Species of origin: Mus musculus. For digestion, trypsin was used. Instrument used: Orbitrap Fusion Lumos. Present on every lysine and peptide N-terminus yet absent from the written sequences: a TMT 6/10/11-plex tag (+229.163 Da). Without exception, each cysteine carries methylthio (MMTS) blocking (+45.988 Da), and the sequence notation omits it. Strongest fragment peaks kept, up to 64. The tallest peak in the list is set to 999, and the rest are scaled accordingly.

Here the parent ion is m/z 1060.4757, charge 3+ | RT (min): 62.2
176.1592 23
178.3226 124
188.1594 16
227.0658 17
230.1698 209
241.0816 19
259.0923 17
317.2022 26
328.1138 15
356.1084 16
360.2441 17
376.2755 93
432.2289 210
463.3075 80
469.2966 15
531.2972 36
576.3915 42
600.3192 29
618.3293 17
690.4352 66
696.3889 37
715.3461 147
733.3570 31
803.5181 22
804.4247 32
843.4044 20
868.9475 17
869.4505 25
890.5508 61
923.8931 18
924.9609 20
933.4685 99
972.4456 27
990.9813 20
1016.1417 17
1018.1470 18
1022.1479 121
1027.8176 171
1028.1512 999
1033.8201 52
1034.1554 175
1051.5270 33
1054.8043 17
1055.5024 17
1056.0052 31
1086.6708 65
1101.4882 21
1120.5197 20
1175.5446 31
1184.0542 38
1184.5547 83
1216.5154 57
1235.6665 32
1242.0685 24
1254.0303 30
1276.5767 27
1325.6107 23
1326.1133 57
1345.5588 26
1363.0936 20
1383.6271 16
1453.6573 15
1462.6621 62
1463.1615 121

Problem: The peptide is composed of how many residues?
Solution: It has 23 residues.

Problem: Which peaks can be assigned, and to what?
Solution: 376.2755 is y1 +K; 463.3075 is y2 +S; 576.3915 is y3 +L; 690.4352 is y4 +N; 803.5181 is y5 +I; 890.5508 is y6 +S; 1086.6708 is y8 +PV; 1235.6665 is y9 +C; 696.3889 is y10^2+ +R; 804.4247 is y12^2+ +SE; 868.9475 is y13^2+ +E; 933.4685 is y14^2+ +E; 990.9813 is y15^2+ +D; 1055.5024 is y16^2+ +E; 1184.0542 is y18^2+ +QE; 317.2022 is b1 +S; 432.2289 is b2 +D; 531.2972 is b3 +V; 924.9609 is y14-NH3^2+; 1175.5446 is y18-NH3^2+; 1325.6107 is y21-H3PO4^2+; 600.3192 is b4-H3PO4; 715.3461 is b5-H3PO4; 843.4044 is b6-H3PO4; 972.4456 is b7-H3PO4; 1101.4882 is b8-H3PO4; 1216.5154 is b9-H3PO4; 1345.5588 is b10-H3PO4; 923.8931 is b14-H3PO4^2+; 1027.8176 is p-H3PO4^3+; 1054.8043 is p-NH3^3+; 230.1698 is tag ion; 869.4505 is y13^2+ isotope; 1056.0052 is y16^2+ isotope; 1184.5547 is y18^2+ isotope; 1326.1133 is y21-H3PO4^2+ isotope

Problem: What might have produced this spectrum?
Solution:
1) SDVS(ph)DQEEDEESERCPVSINLSK (0.99)